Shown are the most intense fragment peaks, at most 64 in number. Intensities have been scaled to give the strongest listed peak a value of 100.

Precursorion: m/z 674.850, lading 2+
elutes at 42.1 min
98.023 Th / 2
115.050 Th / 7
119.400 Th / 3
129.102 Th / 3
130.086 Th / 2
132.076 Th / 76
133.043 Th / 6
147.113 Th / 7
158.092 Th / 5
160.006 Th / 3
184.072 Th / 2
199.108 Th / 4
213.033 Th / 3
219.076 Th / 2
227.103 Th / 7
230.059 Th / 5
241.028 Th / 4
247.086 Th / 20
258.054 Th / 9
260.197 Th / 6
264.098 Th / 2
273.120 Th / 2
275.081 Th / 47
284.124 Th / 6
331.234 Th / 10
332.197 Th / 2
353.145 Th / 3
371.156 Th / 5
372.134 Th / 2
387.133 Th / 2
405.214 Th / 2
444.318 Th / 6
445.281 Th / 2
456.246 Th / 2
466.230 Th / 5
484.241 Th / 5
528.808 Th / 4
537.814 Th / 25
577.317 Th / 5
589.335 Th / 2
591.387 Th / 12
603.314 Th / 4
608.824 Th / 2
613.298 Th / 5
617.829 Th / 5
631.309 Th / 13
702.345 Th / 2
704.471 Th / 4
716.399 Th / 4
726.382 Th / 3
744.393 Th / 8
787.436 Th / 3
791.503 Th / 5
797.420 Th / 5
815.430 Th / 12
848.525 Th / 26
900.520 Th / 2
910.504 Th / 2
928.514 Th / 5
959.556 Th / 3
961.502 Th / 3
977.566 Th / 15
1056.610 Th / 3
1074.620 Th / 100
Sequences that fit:
1. NC(cam)PEGSIFIALK	0.99
Modified residues: carbamidomethylation on C2 | Formula: C60H97N15O18S | Monoisotopic mass: 1347.6857 Da | Matched intensity: 66% | Cleavages seen: 11 of 11 | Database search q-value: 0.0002 | Species: Prevotella intermedia
Ions assigned:
98.023 Th / 2 "unassigned"
115.050 Th / 7 "unassigned"
119.400 Th / 3 "unassigned"
129.102 Th / 3 "y1-H2O+"
130.086 Th / 2 "y1-NH3+"
132.076 Th / 76 "unassigned"
133.043 Th / 6 "imm. C(cam)"
147.113 Th / 7 "y1+"
158.092 Th / 5 "unassigned"
160.006 Th / 3 "unassigned"
184.072 Th / 2 "unassigned"
199.108 Th / 4 "internal PE-CO"
213.033 Th / 3 "unassigned"
219.076 Th / 2 "unassigned"
227.103 Th / 7 "internal PE"
230.059 Th / 5 "unassigned"
241.028 Th / 4 "unassigned"
247.086 Th / 20 "a2+"
258.054 Th / 9 "b2-NH3+"
260.197 Th / 6 "y2+"
264.098 Th / 2 "unassigned"
273.120 Th / 2 "unassigned"
275.081 Th / 47 "b2+"
284.124 Th / 6 "internal PEG"
331.234 Th / 10 "y3+"
332.197 Th / 2 "internal FIA"
353.145 Th / 3 "unassigned"
371.156 Th / 5 "internal PEGS"
372.134 Th / 2 "b3+"
387.133 Th / 2 "internal C(cam)PE"
405.214 Th / 2 "internal GSIF"
444.318 Th / 6 "y4+"
445.281 Th / 2 "internal IFIA"
456.246 Th / 2 "unassigned"
466.230 Th / 5 "unassigned"
484.241 Th / 5 "internal PEGSI"
528.808 Th / 4 "y10-H2O++"
537.814 Th / 25 "y10++"
577.317 Th / 5 "unassigned"
589.335 Th / 2 "unassigned"
591.387 Th / 12 "y5+"
603.314 Th / 4 "unassigned"
608.824 Th / 2 "y11-H2O++"
613.298 Th / 5 "unassigned"
617.829 Th / 5 "y11++"
631.309 Th / 13 "internal PEGSIF"
702.345 Th / 2 "unassigned"
704.471 Th / 4 "y6+"
716.399 Th / 4 "unassigned"
726.382 Th / 3 "unassigned"
744.393 Th / 8 "unassigned"
787.436 Th / 3 "unassigned"
791.503 Th / 5 "y7+"
797.420 Th / 5 "unassigned"
815.430 Th / 12 "unassigned"
848.525 Th / 26 "y8+"
900.520 Th / 2 "unassigned"
910.504 Th / 2 "unassigned"
928.514 Th / 5 "unassigned"
959.556 Th / 3 "y9-H2O+"
961.502 Th / 3 "unassigned"
977.566 Th / 15 "y9+"
1056.610 Th / 3 "y10-H2O+"
1074.620 Th / 100 "y10+"

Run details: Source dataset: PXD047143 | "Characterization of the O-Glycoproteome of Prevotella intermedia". This one is from Prevotella intermedia ATCC 25611 = DSM 20706. Recorded for this sample: strain: ATCC 25611. The protein sample was treated with trypsin for digestion. Mass spectrometer Orbitrap Fusion Lumos, fragmentation HCD.